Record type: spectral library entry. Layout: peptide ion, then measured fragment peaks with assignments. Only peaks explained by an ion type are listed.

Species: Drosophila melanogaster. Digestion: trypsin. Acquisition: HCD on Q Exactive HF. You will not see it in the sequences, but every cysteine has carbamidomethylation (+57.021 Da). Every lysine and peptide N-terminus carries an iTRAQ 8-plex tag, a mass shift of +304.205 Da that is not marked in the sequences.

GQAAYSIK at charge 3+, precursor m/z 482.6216
```
101.071 / 12% <imm. Q>
136.075 / 100% <imm. Y>
305.209 / 15% <intact tag>
362.228 / 12% <b1>
451.315 / 47% <y1>
462.293 / 4% <a2>
490.290 / 30% <b2>
561.325 / 27% <b3>
564.397 / 10% <y2>
632.362 / 20% <b4>
651.431 / 11% <y3>
```
Certainty: 99%

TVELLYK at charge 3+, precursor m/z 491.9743
```
102.054 / 27% <imm. E>
136.074 / 100% <imm. Y>
305.204 / 16% <intact tag>
406.253 / 15% <b1>
451.310 / 46% <y1>
505.320 / 19% <b2>
606.368 / 5% <a3>
614.371 / 25% <y2>
634.362 / 70% <b3>
747.444 / 25% <b4>
```
Certainty: 99%